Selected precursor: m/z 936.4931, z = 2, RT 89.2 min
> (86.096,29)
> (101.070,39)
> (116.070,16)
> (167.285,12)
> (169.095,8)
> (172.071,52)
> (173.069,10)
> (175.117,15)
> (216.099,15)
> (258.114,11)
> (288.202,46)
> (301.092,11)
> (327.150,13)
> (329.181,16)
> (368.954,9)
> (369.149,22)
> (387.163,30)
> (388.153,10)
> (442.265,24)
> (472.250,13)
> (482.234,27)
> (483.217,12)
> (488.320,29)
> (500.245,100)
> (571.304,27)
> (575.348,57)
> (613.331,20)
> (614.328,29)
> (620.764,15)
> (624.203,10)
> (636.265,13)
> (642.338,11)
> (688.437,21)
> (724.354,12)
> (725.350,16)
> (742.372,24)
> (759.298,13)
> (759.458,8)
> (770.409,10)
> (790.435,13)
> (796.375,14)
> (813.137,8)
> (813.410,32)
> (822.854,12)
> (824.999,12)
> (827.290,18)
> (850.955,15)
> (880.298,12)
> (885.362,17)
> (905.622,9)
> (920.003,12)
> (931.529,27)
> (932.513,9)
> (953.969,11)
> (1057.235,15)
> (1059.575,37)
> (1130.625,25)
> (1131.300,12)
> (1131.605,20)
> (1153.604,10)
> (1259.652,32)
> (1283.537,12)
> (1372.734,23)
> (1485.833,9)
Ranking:
1. (carb)-QSQILEAQGDAISTVLR: probable
PTMs: carbamylation on the N-terminus
Explained intensity: 66%
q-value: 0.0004
Species: Haloferax mediterranei
Observed mass: 1870.972 Da
Stretches of unproven order: S2-Q3, G9-D10, T14-V15
Identified fragments: 86.096 immonium L/I, 101.070 immonium Q, 172.071 b1, 175.117 y1, 216.099 internal SQ, 288.202 y2, 329.181 internal SQI, 369.149 b3-H2O, 387.163 b3, 442.265 internal SQIL, 472.250 a4, 482.234 b4-H2O, 483.217 b4-NH3, 488.320 y4, 500.245 b4, 575.348 y5, 613.331 b5, 688.437 y6, 724.354 b6-H2O, 725.350 b6-NH3, 742.372 b6, 759.458 y7, 796.375 b7-NH3, 813.410 b7, 850.955 y16 2+, 931.529 y9, 1059.575 y10, 1130.625 y11, 1259.652 y12, 1372.734 y13, 1485.833 y14

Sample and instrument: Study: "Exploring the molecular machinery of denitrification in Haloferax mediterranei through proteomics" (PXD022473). Sampled organism(s): Haloferax mediterranei ATCC 33500. The enzyme used for digestion was trypsin. Fragmentation technique: CID.